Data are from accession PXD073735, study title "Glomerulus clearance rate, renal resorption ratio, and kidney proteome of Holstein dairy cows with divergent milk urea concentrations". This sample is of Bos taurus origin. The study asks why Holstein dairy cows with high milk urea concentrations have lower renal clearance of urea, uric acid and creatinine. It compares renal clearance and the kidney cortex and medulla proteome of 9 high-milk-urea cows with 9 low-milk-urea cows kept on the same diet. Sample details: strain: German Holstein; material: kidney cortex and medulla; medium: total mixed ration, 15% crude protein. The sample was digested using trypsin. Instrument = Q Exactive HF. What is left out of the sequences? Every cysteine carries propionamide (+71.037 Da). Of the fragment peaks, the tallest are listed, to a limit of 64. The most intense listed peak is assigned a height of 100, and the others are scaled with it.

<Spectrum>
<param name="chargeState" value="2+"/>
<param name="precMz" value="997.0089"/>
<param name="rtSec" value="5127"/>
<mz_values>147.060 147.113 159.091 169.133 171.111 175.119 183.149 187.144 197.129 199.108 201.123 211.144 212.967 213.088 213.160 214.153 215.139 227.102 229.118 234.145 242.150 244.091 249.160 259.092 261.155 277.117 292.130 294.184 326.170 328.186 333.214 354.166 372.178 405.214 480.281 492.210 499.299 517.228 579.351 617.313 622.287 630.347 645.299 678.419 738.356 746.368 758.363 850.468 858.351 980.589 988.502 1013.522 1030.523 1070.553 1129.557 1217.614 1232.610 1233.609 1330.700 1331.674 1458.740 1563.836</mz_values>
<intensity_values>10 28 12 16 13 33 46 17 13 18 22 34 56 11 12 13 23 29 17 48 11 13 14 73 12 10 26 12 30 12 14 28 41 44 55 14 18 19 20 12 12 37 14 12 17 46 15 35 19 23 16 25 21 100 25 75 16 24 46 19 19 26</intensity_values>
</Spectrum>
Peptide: EELYQLFGYGDVVFVSK
Probability: 90%
Mods: none
Chemical formula: C95H137N19O28
Precursor mass error: +7.6 ppm
Cleavages seen: 13 of 16
Taxon: Bos taurus
Order not fixed by the main ion series: Y4-Q5, G10-D11
Fragment ions: y1 (147.11), y2 (234.15), y3 (333.21), y4 (480.28), y5 (579.35), y6 (678.42), y8 (850.47), y9 (1013.52), y10 (1070.55), y11 (1217.61), y12 (1330.70), b2 (259.09), b3 (372.18), b3-H2O (354.17), b4-H2O (517.23), internal QL-CO (214.15), internal QL (242.15), internal YQ (292.13), internal LYQ (405.21)